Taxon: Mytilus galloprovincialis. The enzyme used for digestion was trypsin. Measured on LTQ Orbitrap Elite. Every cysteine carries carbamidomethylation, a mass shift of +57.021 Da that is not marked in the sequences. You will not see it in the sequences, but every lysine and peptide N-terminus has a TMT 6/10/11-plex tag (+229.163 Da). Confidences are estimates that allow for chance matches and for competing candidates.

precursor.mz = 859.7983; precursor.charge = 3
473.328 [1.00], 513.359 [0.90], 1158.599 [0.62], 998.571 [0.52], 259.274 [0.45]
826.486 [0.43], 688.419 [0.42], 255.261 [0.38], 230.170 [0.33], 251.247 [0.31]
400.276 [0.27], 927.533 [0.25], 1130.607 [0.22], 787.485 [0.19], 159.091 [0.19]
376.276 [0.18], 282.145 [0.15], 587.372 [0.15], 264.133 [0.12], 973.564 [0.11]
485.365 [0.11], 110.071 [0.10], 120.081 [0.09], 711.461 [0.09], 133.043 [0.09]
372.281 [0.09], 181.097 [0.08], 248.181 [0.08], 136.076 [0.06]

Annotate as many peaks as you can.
{"y1 +K": 376.276, "y2 +P": 473.328, "y3 +N": 587.372, "y4 +T": 688.419, "y5 +V": 787.485, "y6 +W": 973.564, "b2 +GL": 400.276, "b3 +I": 513.359, "b5 +PT": 711.461, "b6 +D": 826.486, "b7 +T": 927.533, "b8 +A": 998.571, "b9 +C": 1158.599, "a2": 372.281, "a3": 485.365, "a9": 1130.607, "Imm-F": 120.081, "Imm-C(cam)": 133.043, "Imm-W": 159.091, "tag ion": 230.170}

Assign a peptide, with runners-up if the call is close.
{"GLIPTDTACPTTFWVTNPK": 0.99}

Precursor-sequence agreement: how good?
m/z (calc) = 859.7978; error = +0.6 ppm.

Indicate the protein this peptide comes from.
G8 domain-containing protein (MGAL_10B015038, A0A8B6BGH7), residues 526 to 544.

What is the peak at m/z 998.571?
m/z 998.571 is assigned as b8, that is, the first 8 residues (GLIPTDTA), charge 1+.

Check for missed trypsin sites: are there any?
No, none.